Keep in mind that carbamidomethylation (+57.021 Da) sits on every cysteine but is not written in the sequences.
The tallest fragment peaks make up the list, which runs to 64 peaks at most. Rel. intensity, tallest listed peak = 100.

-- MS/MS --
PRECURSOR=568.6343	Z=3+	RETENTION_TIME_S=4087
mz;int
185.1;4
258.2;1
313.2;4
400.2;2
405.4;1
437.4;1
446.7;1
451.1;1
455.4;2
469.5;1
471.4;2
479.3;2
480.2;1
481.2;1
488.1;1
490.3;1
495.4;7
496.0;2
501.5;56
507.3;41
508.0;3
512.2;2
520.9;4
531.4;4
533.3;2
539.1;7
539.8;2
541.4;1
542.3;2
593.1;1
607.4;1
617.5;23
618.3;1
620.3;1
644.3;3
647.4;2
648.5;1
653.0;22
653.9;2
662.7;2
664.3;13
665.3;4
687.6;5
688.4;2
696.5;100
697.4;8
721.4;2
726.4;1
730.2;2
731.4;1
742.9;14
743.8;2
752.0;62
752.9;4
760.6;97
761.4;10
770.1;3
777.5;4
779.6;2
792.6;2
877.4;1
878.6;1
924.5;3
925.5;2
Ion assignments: 664.3: y6, 777.5: y7, 924.5: y8, 531.4: y9++, 617.5: y11++, 653.0: y12++, 696.5: y13++, 760.6: y14++, 507.3: y14+++, 185.1: b2, 313.2: b3, 471.4: b5, 520.9: b10++, 779.6: b15++, 665.3: y6 M+1, 925.5: y8 M+1
ID: ALQSATAHFLGQNFAK (confidence 99%)
Theoretical neutral mass: 1702.8791 Da
Precursor mass error: +1.2 ppm
Matched intensity: 58%
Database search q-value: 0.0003
Protein match: Proline--tRNA ligase (proS, Q600Q7)
Observed mass: 1702.881 Da

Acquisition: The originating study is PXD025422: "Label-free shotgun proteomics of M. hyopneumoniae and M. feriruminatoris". The study's record names Mesomycoplasma hyopneumoniae 232 and Mycoplasma feriruminatoris. The digestion used trypsin. Setup: LTQ Orbitrap Velos, CID. Low-resolution MS/MS; allow 0.5 m/z on fragment masses.